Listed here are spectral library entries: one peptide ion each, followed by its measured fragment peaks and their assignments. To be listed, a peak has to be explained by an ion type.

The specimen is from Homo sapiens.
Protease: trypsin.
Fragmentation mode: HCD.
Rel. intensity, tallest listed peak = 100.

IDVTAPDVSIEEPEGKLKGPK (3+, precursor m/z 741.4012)
102.055,22 [imm. E];129.102,100 [y1-H2O];130.087,17 [y1-NH3];147.113,27 [y1];201.123,61 [a2];226.155,15 [y2-H2O];
229.118,73 [b2];244.165,23 [y2];284.124,17 [internal APD];284.161,13 [y3-NH3];301.187,35 [y3];312.154,49 [internal PDV];
383.191,17 [internal APDV];399.188,25 [internal PDVS];412.218,16 [internal PEGK];542.365,15 [y5];706.388,13 [y13 2+];727.487,20 [y7];
861.965,25 [y16 2+];862.467,38 [y16 2+ 13C];897.482,14 [y17 2+];953.578,75 [y9];1082.625,25 [y10];1211.665,34 [y11]
Reliability: secure, 98%

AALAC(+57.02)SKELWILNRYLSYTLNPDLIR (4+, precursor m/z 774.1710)
115.087,13 [a2];133.043,5 [imm. C(cam)];136.076,41 [imm. Y];143.082,9 [b2];157.134,9 [internal AL-CO];158.093,5 [y1-NH3];
159.092,28 [imm. W];175.119,34 [y1];185.129,6 [internal AL];187.144,12 [internal TL-CO];201.124,8 [internal LS];212.103,5 [internal NP];
213.087,11 [internal PD];215.139,8 [internal TL];228.134,7 [internal LN];229.117,5 [internal DL];256.166,22 [b3];288.203,6 [y2];
307.187,19 [y5 2+];326.172,11 [internal PDL];327.203,8 [b4];401.287,49 [y3];499.289,7 [y4-NH3];516.316,17 [y4];
596.340,7 [y5-NH3];613.367,100 [y5];710.384,10 [y6-NH3];727.410,52 [y6];831.404,13 [b8];840.494,19 [y7];
895.470,6 [b15 2+];917.491,6 [y15-NH3 2+];926.010,14 [y15 2+];941.540,10 [y8];944.486,17 [b9];982.554,9 [y16 2+];
986.530,8 [b17-H2O 2+];995.532,6 [b17 2+];1075.595,8 [y17 2+];1118.588,6 [b19-H2O 2+];1130.573,7 [b10]
Reliability: secure, 99%

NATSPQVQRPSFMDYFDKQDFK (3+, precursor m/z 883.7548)
129.103,6 [y1-H2O];147.114,3 [y1];158.093,32 [a2];169.062,3 [b2-NH3];186.088,35 [b2];226.120,6 [internal PQ];
269.125,22 [b3-H2O];287.136,8 [b3];294.182,21 [y2];356.157,20 [b4-H2O];409.208,3 [y3];537.268,4 [y4];
665.367,13 [y5];780.393,3 [y6];822.058,3 [y20 3+];822.397,10 [y20 3+ 13C];845.746,3 [y21 3+];877.744,6 [precursor-H2O 3+];
878.078,14 [precursor-NH3 3+];927.473,3 [y7];967.944,10 [y15-NH3 2+];976.446,3 [y15 2+];1025.998,13 [y16 2+];1090.023,7 [y17 2+];
1090.521,19 [y8];1129.541,10 [y18-H2O 2+];1138.547,100 [y18 2+];1173.568,10 [y19-NH3 2+];1178.541,7 [b20 2+];1182.057,38 [y19 2+];
1205.539,3 [y9];1224.090,7 [y20-NH3 2+];1232.592,40 [y20 2+]
Reliability: secure, 99%